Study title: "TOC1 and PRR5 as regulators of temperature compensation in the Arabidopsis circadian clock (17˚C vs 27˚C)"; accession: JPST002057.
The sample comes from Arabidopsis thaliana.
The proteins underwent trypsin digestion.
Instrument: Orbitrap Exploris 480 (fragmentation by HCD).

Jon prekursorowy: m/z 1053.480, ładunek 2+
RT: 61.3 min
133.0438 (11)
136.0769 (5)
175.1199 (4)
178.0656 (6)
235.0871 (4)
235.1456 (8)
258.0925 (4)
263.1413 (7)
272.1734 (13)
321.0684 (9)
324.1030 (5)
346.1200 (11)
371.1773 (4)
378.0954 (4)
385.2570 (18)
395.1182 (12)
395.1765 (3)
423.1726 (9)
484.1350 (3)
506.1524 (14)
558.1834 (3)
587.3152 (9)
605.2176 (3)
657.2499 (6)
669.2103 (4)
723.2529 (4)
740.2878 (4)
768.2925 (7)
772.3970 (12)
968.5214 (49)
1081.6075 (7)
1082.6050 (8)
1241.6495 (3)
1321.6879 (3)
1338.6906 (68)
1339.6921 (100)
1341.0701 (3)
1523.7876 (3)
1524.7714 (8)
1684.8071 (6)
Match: VYC(+57.02)C(+57.02)GQPC(+57.02)LPVGQSDLPR 80% / VYC(+57.02)C(+57.02)GQPC(+57.02)LPVGQSDIPR 20%
Neutral mass: 2104.945 Da
Peaks accounted for for the first candidate: [(1339.6921, "y12+i"), (1338.6906, "y12"), (968.5214, "y9"), (385.2570, "y3"), (506.1524, "C(+57.02)C(+57.02)GQ internal"), (272.1734, "y2"), (772.3970, "y7"), (133.0438, "imm. C(cam)"), (346.1200, "C(+57.02)GQ internal"), (587.3152, "y5"), (321.0684, "C(+57.02)C(+57.02) internal"), (423.1726, "b3"), (235.1456, "a2"), (1082.6050, "y10+i"), (1081.6075, "y10"), (768.2925, "b6"), (263.1413, "b2"), (136.0769, "imm. Y"), (324.1030, "YC(+57.02) internal"), (740.2878, "a6"), (175.1199, "y1"), (371.1773, "PC(+57.02)L internal"), (258.0925, "PC(+57.02) internal"), (378.0954, "C(+57.02)C(+57.02)G internal"), (484.1350, "YC(+57.02)C(+57.02) internal"), (1523.7876, "y14"), (1241.6495, "y11"), (395.1765, "a3")]